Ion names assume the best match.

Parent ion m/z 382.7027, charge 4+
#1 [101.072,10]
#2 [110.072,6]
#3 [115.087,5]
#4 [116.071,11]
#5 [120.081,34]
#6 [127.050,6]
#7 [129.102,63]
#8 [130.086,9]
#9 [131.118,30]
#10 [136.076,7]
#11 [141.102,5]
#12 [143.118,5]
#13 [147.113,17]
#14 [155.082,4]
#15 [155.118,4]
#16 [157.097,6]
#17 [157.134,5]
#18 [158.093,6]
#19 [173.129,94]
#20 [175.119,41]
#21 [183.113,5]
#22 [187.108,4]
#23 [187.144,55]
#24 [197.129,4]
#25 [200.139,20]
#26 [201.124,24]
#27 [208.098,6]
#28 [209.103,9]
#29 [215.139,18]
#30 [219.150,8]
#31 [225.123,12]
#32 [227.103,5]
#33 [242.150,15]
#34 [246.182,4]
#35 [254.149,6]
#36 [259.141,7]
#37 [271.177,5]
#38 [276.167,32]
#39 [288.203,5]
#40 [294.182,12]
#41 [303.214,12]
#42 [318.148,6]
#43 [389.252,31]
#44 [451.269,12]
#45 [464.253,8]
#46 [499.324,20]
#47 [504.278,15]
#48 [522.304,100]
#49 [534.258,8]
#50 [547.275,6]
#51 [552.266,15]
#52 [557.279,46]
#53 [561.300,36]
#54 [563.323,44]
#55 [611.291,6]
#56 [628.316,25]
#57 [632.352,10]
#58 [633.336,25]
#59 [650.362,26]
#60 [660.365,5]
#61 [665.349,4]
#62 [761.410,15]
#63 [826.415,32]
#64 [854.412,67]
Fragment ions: 175.119 y1 | 276.167 y2 | 389.252 y3 | 504.278 y4 | 561.300 y5 | 557.279 b4 | 628.316 b5 | 854.412 b7 | 158.093 y1-NH3 | 259.141 y2-NH3 | 611.291 b5-NH3 | 826.415 a7
Sequence: RREDAPEIGDITR
Probability correct: 99%
Mods: none; Formula: C62H106N22O23; Calculated mass: 1526.7801 Da; Precursor mass error: +1.0 ppm; Backbone bonds with an ion: 8 of 12; Precursor neutral mass: 1526.782 Da; Stretches of unproven order: R1-D4, P6-E7

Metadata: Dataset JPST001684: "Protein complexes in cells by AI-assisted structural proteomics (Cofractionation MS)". The origin of the sample is Bacillus subtilis subsp. subtilis str. 168. The sample: strain: 168. Protease: trypsin. The instrument used was Q Exactive.